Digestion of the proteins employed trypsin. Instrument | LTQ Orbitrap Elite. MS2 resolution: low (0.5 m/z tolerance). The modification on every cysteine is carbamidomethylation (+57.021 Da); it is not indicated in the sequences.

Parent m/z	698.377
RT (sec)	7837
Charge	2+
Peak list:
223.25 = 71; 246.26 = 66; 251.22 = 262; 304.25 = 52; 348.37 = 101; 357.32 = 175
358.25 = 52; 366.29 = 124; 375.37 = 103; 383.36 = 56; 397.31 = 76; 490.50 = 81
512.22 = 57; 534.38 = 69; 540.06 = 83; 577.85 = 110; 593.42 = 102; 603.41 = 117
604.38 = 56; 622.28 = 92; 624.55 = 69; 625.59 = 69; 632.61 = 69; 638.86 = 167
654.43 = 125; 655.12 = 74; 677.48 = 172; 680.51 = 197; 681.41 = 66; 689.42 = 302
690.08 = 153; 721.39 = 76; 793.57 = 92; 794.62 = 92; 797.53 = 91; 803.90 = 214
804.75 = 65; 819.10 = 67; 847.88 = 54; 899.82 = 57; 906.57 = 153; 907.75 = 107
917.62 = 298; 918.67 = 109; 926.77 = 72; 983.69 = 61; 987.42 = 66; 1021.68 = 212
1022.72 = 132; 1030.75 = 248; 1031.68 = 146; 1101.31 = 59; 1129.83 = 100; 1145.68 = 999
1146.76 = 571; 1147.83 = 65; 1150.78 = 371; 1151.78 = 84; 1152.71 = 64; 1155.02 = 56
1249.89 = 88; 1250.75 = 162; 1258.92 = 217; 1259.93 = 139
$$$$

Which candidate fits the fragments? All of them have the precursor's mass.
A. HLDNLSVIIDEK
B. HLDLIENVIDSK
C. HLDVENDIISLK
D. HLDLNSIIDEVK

Selected: D, HLDLNSIIDEVK.

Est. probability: 0.99
Peak identities: 246.26: y2 +VK, 375.37: y3 +E, 490.50: y4 +D, 603.41: y5 +I, 917.62: y8 +NSI, 1030.75: y9 +L, 1145.68: y10 +D, 1258.92: y11 +L, 251.22: b2 +HL, 366.29: b3 +D, 593.42: b5 +LN, 680.51: b6 +S, 793.57: b7 +I, 397.31: b7++, 906.57: b8 +I, 1021.68: b9 +D, 1150.78: b10 +E, 1249.89: b11 +V, 357.32: y3-H2O, 348.37: b3-H2O, 223.25: a2, 689.42: precursor-H2O++, 604.38: y5 isotope, 681.41: b6 isotope, 907.75: b8 isotope, 918.67: y8 isotope, 1022.72: b9 isotope, 1031.68: y9 isotope, 1146.76: y10 isotope, 1151.78: b10 isotope, 1259.93: y11 isotope